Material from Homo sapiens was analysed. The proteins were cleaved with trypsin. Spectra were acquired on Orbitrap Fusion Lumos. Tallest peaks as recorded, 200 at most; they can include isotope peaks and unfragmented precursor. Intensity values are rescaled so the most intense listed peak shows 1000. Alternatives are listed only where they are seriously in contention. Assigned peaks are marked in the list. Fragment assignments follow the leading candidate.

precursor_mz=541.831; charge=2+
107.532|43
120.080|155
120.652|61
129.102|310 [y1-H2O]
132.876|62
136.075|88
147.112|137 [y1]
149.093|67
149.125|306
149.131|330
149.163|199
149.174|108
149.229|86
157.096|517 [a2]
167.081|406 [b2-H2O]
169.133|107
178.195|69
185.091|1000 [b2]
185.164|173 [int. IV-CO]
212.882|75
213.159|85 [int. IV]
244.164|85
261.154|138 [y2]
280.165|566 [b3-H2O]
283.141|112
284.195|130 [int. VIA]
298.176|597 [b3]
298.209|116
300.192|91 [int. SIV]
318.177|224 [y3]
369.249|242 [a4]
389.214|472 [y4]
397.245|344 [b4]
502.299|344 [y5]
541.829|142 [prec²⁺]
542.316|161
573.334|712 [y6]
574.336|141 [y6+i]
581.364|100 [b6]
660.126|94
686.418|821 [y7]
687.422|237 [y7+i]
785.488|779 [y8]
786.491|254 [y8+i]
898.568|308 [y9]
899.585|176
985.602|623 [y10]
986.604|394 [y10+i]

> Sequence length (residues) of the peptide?
A total of 11 residues.

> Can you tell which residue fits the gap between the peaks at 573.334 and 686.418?
Gap of 113.084 observed, consistent with residue mass 113.084 for leucine or isoleucine (L/I).

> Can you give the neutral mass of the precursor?
From (m/z − 1.00728) × 2 we get 1081.647 Da.

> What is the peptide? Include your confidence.
PSIVIALAGNK - very high, 99%

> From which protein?
Ras-related protein Rab-5B (RAB5B, P61020), residues 124 to 134.